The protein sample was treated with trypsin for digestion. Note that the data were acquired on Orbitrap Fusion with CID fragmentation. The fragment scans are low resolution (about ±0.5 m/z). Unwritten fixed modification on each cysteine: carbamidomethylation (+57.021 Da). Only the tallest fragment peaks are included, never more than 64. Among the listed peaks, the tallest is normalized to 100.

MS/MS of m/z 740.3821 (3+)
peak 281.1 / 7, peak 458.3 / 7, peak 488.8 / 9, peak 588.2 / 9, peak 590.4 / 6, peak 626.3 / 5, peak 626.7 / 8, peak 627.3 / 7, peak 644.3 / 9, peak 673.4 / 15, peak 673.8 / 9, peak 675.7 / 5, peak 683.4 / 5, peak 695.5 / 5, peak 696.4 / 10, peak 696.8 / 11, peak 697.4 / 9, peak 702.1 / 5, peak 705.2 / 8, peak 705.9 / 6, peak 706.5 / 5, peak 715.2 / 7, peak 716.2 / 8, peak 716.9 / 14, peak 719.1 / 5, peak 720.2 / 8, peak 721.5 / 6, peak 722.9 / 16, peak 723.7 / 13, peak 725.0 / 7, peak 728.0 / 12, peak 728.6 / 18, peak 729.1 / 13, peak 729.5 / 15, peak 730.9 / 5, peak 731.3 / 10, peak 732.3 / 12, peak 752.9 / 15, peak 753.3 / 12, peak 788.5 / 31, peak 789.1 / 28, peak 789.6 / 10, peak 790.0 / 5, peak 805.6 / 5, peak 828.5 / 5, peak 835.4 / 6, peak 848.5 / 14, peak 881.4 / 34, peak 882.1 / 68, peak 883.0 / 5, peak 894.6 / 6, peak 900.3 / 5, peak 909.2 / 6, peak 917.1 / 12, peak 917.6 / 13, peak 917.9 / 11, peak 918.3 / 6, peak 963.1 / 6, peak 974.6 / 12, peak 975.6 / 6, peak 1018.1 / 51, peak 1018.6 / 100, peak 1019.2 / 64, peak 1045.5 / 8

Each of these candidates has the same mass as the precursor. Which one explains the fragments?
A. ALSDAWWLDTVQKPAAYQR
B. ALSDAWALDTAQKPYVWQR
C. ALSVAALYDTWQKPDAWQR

The answer is B, ALSDAWALDTAQKPYVWQR. How many b and y ions does each candidate match? 9 for A, 14 for B and 9 for C.

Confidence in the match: 0.99
Ion assignments:
848.5,y(6)
488.8,y(7)++
696.8,y(11)++
752.9,y(12)++
788.5,y(13)++
881.4,y(14)++
917.1,y(15)++
974.6,y(16)++
1018.1,y(17)++
716.9,y(18)+++
458.3,b(5)
644.3,b(6)
715.2,b(7)
828.5,b(8)
626.3,b(6)-H2O
588.2,y(4) or y(9)++